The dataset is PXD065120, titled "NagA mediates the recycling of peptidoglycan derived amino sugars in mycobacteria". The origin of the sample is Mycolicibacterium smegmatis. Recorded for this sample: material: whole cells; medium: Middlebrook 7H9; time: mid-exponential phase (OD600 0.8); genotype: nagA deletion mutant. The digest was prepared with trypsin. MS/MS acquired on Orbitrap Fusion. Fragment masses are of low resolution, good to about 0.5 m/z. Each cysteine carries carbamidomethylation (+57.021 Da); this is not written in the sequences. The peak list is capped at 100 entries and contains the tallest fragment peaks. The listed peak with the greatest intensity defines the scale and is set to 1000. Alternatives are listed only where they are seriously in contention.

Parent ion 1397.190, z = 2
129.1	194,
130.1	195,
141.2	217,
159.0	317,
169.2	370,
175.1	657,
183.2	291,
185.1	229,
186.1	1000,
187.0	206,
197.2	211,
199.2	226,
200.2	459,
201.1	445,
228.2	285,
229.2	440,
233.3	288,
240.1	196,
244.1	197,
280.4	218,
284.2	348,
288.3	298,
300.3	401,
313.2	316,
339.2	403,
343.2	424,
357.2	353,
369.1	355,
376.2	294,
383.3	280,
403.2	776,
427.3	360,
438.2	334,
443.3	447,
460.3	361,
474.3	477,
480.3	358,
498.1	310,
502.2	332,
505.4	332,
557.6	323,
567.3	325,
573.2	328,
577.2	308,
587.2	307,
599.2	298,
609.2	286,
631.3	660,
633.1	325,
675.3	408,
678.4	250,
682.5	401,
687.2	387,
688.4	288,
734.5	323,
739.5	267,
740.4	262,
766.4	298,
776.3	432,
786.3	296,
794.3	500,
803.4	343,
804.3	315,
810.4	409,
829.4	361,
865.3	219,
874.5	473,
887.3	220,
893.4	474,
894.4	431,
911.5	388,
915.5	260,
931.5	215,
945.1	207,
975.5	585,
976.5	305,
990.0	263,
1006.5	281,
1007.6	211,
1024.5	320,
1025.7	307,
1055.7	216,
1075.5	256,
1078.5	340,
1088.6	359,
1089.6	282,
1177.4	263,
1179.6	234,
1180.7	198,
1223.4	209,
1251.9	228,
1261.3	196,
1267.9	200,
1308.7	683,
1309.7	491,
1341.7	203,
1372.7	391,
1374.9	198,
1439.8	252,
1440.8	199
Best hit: ANVPASM(+15.99)VEYVIMGQVLTAGAGQM(+15.99)PAR
Estimated confidence: 0.99
Runners-up: none found
Formula: C119H197N33O38S3 | Calculated monoisotopic mass: 2792.3659 Da | Explained intensity: 21% | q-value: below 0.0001 | Source protein: Probable acetyl-CoA acetyltransferase (MSMEG_4920, A0R1Y7) | Residues: 37-63 | Species: Mycolicibacterium smegmatis | Precursor neutral mass: 2792.365 Da | Residues the ladder does not order: A1-N2, V3-V8, I12-M13, G14-V16, G20-A21, G22-M24, P25-A26
Annotated peaks:
mz,ion
186.1,b2
175.1,y1
975.5,y10
874.5,y9
343.2,y3
675.3,y6
1372.7,y14
687.2,b7 or y14++
1088.6,y11
803.4,y8
1078.5,b10
976.5,y10 13C
786.3,b8
228.2,y2-H2O
1089.6,y11 13C
1177.4,b11
915.5,b9